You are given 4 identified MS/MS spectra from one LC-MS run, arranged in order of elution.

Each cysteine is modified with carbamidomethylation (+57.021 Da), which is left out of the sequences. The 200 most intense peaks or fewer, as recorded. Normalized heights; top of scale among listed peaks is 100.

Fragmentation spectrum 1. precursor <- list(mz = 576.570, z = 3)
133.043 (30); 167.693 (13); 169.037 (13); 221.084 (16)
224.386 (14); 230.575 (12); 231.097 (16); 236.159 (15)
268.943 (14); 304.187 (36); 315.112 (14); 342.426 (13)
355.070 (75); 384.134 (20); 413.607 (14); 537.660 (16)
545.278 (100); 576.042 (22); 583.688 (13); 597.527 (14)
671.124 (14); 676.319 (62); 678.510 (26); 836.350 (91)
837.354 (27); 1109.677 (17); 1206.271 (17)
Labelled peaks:
m/z 545.278: y(5)
m/z 676.319: y(6)
m/z 836.350: y(7)
m/z 231.097: b(2)
m/z 315.112: int(PGC)
m/z 133.043: C(cam) immonium
m/z 837.354: y(7)+i
Candidate: TEM(ox)PGCSLCMGNQAR - fairly high, 90%
Chemical formula: C65H110N22O25S4 | Order not fixed by the main ion series: T1-E2, M3-L8, G11-R15

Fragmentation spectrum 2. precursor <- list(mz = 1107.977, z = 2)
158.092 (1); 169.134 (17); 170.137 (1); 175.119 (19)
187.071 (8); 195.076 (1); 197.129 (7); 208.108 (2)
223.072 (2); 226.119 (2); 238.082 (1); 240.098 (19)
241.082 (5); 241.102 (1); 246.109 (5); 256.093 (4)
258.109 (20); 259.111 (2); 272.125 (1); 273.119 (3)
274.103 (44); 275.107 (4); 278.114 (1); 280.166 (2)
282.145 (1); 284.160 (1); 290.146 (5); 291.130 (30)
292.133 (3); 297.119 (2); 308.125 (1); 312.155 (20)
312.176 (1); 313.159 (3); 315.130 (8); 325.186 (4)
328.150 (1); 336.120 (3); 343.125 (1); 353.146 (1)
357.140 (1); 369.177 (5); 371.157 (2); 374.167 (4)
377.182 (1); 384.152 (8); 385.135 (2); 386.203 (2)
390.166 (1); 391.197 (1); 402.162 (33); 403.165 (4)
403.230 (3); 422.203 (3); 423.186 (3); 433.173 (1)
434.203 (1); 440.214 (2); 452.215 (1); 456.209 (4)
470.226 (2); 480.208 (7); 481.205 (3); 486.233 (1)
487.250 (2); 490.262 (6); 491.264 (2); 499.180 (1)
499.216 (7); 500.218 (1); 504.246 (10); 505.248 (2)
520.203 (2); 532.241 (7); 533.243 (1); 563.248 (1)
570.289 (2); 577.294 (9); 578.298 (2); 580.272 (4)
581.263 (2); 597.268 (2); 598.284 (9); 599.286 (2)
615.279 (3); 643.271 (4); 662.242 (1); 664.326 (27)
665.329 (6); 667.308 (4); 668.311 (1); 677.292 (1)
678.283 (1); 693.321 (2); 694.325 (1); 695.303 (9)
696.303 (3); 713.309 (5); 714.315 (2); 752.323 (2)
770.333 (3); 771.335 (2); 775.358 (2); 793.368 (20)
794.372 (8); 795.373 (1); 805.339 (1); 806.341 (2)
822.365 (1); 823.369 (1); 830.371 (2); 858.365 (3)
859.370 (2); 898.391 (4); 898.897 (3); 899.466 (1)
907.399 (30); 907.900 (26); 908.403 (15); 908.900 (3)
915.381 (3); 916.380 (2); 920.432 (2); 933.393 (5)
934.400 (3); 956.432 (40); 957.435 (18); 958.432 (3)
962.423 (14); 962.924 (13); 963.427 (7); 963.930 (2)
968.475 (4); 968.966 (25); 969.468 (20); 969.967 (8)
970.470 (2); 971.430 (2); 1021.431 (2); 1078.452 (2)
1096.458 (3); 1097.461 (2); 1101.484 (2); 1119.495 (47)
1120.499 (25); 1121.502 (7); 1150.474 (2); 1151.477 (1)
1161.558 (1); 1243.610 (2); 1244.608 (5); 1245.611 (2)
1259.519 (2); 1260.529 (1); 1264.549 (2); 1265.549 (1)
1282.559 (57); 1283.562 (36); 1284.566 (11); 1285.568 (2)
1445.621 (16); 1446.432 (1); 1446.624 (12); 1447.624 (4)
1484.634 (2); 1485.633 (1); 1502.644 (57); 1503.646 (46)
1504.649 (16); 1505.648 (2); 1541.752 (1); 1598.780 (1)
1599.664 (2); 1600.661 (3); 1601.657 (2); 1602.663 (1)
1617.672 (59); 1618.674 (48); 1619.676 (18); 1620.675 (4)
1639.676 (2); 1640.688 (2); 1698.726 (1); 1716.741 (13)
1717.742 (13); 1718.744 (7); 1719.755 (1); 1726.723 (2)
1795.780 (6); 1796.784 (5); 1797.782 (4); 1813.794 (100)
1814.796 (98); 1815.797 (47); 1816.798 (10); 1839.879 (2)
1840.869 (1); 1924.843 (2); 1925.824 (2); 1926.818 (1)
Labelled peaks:
m/z 175.119: y(1)
m/z 290.146: y(2)
m/z 403.230: y(3)
m/z 490.262: y(4)
m/z 577.294: y(5)
m/z 664.326: y(6)
m/z 793.368: y(7)
m/z 956.432: y(8)
m/z 1119.495: y(9)
m/z 1282.559: y(10)
m/z 1445.621: y(11)
m/z 1502.644: y(12)
m/z 1617.672: y(13)
m/z 1716.741: y(14)
m/z 1813.794: y(15)
m/z 907.399: y(15)^2
m/z 971.430: y(16)^2
m/z 274.103: b(3)
m/z 402.162: b(4)
m/z 499.216: b(5)
m/z 598.284: b(6)
m/z 713.309: b(7)
m/z 770.333: b(8)
m/z 933.393: b(9)
m/z 1096.458: b(10)
m/z 1259.519: b(11)
m/z 158.092: y(1)-NH3
m/z 273.119: y(2)-NH3
m/z 386.203: y(3)-NH3
m/z 775.358: y(7)-H2O
m/z 1101.484: y(9)-H2O
m/z 1264.549: y(10)-H2O
m/z 1484.634: y(12)-H2O
m/z 1599.664: y(13)-H2O
m/z 1698.726: y(14)-H2O
m/z 1795.780: y(15)-H2O
m/z 898.391: y(15)-H2O^2
m/z 962.423: y(16)-H2O^2
m/z 256.093: b(3)-H2O
m/z 384.152: b(4)-H2O
m/z 385.135: b(4)-NH3
m/z 481.205: b(5)-H2O
m/z 580.272: b(6)-H2O
m/z 695.303: b(7)-H2O
m/z 752.323: b(8)-H2O
m/z 915.381: b(9)-H2O
m/z 1078.452: b(10)-H2O
m/z 246.109: a(3)
m/z 374.167: a(4)
m/z 570.289: a(6)
m/z 169.134: int(PV-CO)
m/z 187.071: int(GE)
m/z 197.129: int(PV)
m/z 226.119: int(QP)
m/z 240.098: int(EQ-H2O)
m/z 258.109: int(EQ)
m/z 272.125: int(VDG)
m/z 297.119: int(GEQ-H2O)
m/z 312.155: int(PVD)
m/z 315.130: int(GEQ)
m/z 325.186: int(QPV)
m/z 336.120: int(DGY)
m/z 369.177: int(PVDG)
m/z 440.214: int(QPVD)
m/z 499.180: int(DGYY)
m/z 532.241: int(PVDGY)
m/z 170.137: int(PV-CO)+i
m/z 241.102: int(EQ-H2O)+i
m/z 259.111: int(EQ)+i
m/z 275.107: b(3)+i
m/z 313.159: int(PVD)+i
m/z 403.165: b(4)+i
m/z 491.264: y(4)+i
m/z 500.218: b(5)+i
m/z 533.243: int(PVDGY)+i
m/z 578.298: y(5)+i
m/z 599.286: b(6)+i
m/z 665.329: y(6)+i
m/z 696.303: b(7)-H2O+i
m/z 714.315: b(7)+i
m/z 771.335: b(8)+i
m/z 794.372: y(7)+i
m/z 795.373: y(7)+2i
m/z 898.897: y(15)-H2O^2+i
m/z 907.900: y(15)^2+i
m/z 908.403: y(15)^2+2i
m/z 908.900: y(15)^2+3i
m/z 916.380: b(9)-H2O+i
m/z 934.400: b(9)+i
m/z 957.435: y(8)+i
m/z 958.432: y(8)+2i
m/z 962.924: y(16)-H2O^2+i
m/z 963.427: y(16)-H2O^2+2i
m/z 963.930: y(16)-H2O^2+3i
m/z 1097.461: b(10)+i
m/z 1120.499: y(9)+i
m/z 1121.502: y(9)+2i
m/z 1260.529: b(11)+i
m/z 1265.549: y(10)-H2O+i
m/z 1283.562: y(10)+i
m/z 1284.566: y(10)+2i
m/z 1285.568: y(10)+3i
m/z 1446.624: y(11)+i
m/z 1447.624: y(11)+2i
m/z 1485.633: y(12)-H2O+i
m/z 1503.646: y(12)+i
m/z 1504.649: y(12)+2i
m/z 1505.648: y(12)+3i
m/z 1600.661: y(13)-H2O+i
m/z 1601.657: y(13)-H2O+2i
m/z 1602.663: y(13)-H2O+3i
m/z 1618.674: y(13)+i
m/z 1619.676: y(13)+2i
m/z 1620.675: y(13)+3i
m/z 1717.742: y(14)+i
m/z 1718.744: y(14)+2i
m/z 1719.755: y(14)+3i
m/z 1796.784: y(15)-H2O+i
m/z 1797.782: y(15)-H2O+2i
m/z 1814.796: y(15)+i
m/z 1815.797: y(15)+2i
m/z 1816.798: y(15)+3i
Candidate: SGEQPVDGYYYYESSSLDR - high, 99%
Chemical formula: C97H135N23O37 | Order not fixed by the main ion series: S1-E3

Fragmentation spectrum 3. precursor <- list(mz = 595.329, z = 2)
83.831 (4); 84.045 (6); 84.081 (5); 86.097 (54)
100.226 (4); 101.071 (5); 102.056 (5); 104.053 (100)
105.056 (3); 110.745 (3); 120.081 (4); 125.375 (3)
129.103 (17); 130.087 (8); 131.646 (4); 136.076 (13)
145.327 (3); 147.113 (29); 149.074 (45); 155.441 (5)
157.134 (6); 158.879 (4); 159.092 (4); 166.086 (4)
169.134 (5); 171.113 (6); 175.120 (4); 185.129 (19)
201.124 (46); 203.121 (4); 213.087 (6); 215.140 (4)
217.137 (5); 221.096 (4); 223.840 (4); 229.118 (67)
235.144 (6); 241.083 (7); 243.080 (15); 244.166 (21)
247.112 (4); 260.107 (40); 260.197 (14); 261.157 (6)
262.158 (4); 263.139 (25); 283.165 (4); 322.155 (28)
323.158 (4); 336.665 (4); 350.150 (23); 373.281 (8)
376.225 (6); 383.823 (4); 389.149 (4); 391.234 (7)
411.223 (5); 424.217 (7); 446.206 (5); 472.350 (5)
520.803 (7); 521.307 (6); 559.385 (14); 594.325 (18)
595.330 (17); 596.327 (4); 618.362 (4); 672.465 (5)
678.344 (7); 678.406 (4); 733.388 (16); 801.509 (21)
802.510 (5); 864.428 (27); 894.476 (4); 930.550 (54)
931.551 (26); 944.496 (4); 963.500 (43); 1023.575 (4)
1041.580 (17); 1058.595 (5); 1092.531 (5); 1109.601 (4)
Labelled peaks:
m/z 147.113: y(1)
m/z 260.197: y(2)
m/z 373.281: y(3)
m/z 472.350: y(4)
m/z 559.385: y(5)
m/z 672.465: y(6)
m/z 801.509: y(7)
m/z 930.550: y(8)
m/z 260.107: b(2)
m/z 389.149: b(3)
m/z 129.103: y(1)-H2O
m/z 130.087: y(1)-NH3
m/z 1041.580: y(9)-NH3
m/z 520.803: y(9)-H2O^2
m/z 243.080: b(2)-NH3
m/z 595.330: p^2
m/z 84.045: E-H2O immonium
m/z 84.081: K-NH3 immonium
m/z 86.097: L/I immonium
m/z 101.071: Q immonium
m/z 102.056: E immonium
m/z 104.053: M immonium
m/z 105.056: M immonium+i
m/z 521.307: y(9)-H2O^2+i
m/z 802.510: y(7)+i
m/z 931.551: y(8)+i
Candidate: MQEELSVLLK - high, 99%
Chemical formula: C52H92N12O17S | Order not fixed by the main ion series: M1-Q2
Probable second peptide in the scan: VEVMDNIFPK (2+), giving b(2) 229.118, y(2) 244.166, y(3) 391.234, y(5) 618.362, y(6) 733.388, y(7) 864.428, y(8) 963.500

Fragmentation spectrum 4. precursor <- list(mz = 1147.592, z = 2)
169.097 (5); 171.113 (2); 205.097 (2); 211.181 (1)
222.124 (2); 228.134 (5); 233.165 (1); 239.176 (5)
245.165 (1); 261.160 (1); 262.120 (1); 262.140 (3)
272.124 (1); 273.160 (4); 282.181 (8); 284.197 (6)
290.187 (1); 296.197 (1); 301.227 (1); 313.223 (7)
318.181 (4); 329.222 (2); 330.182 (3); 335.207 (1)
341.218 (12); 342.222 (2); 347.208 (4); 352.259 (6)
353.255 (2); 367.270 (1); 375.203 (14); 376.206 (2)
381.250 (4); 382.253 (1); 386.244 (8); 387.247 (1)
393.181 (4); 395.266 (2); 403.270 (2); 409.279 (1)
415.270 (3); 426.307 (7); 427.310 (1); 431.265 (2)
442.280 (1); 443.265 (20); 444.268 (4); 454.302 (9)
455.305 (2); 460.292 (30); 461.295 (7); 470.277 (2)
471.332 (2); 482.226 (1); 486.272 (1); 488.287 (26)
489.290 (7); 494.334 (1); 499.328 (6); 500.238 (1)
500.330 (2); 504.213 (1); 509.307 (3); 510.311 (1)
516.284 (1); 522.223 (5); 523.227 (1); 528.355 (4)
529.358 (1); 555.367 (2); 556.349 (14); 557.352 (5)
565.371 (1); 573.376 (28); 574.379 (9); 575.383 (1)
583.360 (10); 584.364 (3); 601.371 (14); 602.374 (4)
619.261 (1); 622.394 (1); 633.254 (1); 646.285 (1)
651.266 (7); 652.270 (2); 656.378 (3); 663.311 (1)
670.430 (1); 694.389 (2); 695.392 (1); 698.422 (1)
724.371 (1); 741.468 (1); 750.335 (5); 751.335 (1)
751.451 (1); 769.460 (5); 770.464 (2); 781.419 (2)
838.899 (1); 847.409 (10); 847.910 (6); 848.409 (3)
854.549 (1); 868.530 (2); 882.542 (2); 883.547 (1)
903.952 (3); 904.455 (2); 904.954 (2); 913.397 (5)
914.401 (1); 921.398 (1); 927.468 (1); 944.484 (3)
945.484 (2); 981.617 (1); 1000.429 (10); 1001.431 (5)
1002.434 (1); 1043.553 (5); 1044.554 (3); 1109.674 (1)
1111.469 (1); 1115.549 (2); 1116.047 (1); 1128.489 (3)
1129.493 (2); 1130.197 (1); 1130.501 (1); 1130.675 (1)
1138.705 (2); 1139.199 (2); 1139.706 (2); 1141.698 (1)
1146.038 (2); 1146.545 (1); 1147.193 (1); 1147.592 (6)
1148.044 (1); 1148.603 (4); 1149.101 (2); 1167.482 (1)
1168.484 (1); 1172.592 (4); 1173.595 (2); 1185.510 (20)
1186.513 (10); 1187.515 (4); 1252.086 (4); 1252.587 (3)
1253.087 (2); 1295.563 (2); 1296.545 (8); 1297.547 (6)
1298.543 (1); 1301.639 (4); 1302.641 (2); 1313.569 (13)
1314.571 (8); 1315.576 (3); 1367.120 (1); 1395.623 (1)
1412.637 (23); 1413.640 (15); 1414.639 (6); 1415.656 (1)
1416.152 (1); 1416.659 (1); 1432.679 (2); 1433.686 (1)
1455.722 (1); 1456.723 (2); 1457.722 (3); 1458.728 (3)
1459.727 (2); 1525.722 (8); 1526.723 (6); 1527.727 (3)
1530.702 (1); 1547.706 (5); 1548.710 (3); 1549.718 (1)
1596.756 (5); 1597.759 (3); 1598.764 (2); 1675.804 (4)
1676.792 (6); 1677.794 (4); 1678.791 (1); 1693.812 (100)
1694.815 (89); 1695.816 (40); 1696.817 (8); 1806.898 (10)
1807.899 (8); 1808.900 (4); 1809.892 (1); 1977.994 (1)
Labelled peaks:
m/z 262.140: y(2)
m/z 393.181: y(3)
m/z 522.223: y(4)
m/z 651.266: y(5)
m/z 750.335: y(6)
m/z 913.397: y(7)
m/z 1000.429: y(8)
m/z 1128.489: y(9)
m/z 1185.510: y(10)
m/z 1313.569: y(11)
m/z 1412.637: y(12)
m/z 1525.722: y(13)
m/z 1596.756: y(14)
m/z 1693.812: y(15)
m/z 847.409: y(15)^2
m/z 1806.898: y(16)
m/z 903.952: y(16)^2
m/z 205.097: b(2)
m/z 318.181: b(3)
m/z 375.203: b(4)
m/z 488.287: b(5)
m/z 601.371: b(6)
m/z 698.422: b(7)
m/z 769.460: b(8)
m/z 882.542: b(9)
m/z 981.617: b(10)
m/z 1109.674: b(11)
m/z 504.213: y(4)-H2O
m/z 633.254: y(5)-H2O
m/z 1111.469: y(9)-NH3
m/z 1295.563: y(11)-H2O
m/z 1296.545: y(11)-NH3
m/z 1395.623: y(12)-NH3
m/z 1675.804: y(15)-H2O
m/z 1676.792: y(15)-NH3
m/z 838.899: y(15)-NH3^2
m/z 470.277: b(5)-H2O
m/z 583.360: b(6)-H2O
m/z 751.451: b(8)-H2O
m/z 290.187: a(3)
m/z 347.208: a(4)
m/z 460.292: a(5)
m/z 573.376: a(6)
m/z 670.430: a(7)
m/z 741.468: a(8)
m/z 854.549: a(9)
m/z 1147.592: p^2
m/z 169.097: int(PA)
m/z 171.113: int(GL)
m/z 228.134: int(VQ)
m/z 282.181: int(LPA)
m/z 284.197: int(LGL)
m/z 341.218: int(IVQ)
m/z 381.250: int(GLLP)
m/z 395.266: int(LLPA)
m/z 509.307: int(PAIVQ)
m/z 342.222: int(IVQ)+i
m/z 376.206: b(4)+i
m/z 382.253: int(GLLP)+i
m/z 461.295: a(5)+i
m/z 489.290: b(5)+i
m/z 510.311: int(PAIVQ)+i
m/z 523.227: y(4)+i
m/z 574.379: a(6)+i
m/z 575.383: a(6)+2i
m/z 584.364: b(6)-H2O+i
m/z 602.374: b(6)+i
m/z 652.270: y(5)+i
m/z 751.335: y(6)+i
m/z 770.464: b(8)+i
m/z 847.910: y(15)^2+i
m/z 848.409: y(15)^2+2i
m/z 883.547: b(9)+i
m/z 904.455: y(16)^2+i
m/z 904.954: y(16)^2+2i
m/z 914.401: y(7)+i
m/z 1001.431: y(8)+i
m/z 1002.434: y(8)+2i
m/z 1129.493: y(9)+i
m/z 1130.501: y(9)+2i
m/z 1186.513: y(10)+i
m/z 1187.515: y(10)+2i
m/z 1297.547: y(11)-NH3+i
m/z 1298.543: y(11)-NH3+2i
m/z 1314.571: y(11)+i
m/z 1315.576: y(11)+2i
m/z 1413.640: y(12)+i
m/z 1414.639: y(12)+2i
m/z 1526.723: y(13)+i
m/z 1527.727: y(13)+2i
m/z 1597.759: y(14)+i
m/z 1598.764: y(14)+2i
m/z 1677.794: y(15)-NH3+i
m/z 1678.791: y(15)-NH3+2i
m/z 1694.815: y(15)+i
m/z 1695.816: y(15)+2i
m/z 1696.817: y(15)+3i
m/z 1807.899: y(16)+i
m/z 1808.900: y(16)+2i
m/z 1809.892: y(16)+3i
Candidate: FGLGLLPAIVQGQSYVEEMDK - high, 99%
Chemical formula: C104H164N24O32S | Order not fixed by the main ion series: F1-G2, D20-K21

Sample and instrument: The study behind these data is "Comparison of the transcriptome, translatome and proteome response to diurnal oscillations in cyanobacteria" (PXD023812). Origin (species): Synechocystis sp. PCC 6803 substr. GT-I. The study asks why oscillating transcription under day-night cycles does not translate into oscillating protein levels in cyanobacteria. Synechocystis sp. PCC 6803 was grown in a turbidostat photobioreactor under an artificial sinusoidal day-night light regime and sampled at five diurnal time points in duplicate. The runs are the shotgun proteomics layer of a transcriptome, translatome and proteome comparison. Sample conditions: strain: PCC 6803 substrain GT-I; material: cells; medium: BG-11; setting: turbidostat photobioreactor, artificial day-night light regime, 7% CO2. The proteins were cleaved with trypsin. The spectra come from Q Exactive HF, and fragmentation was by HCD.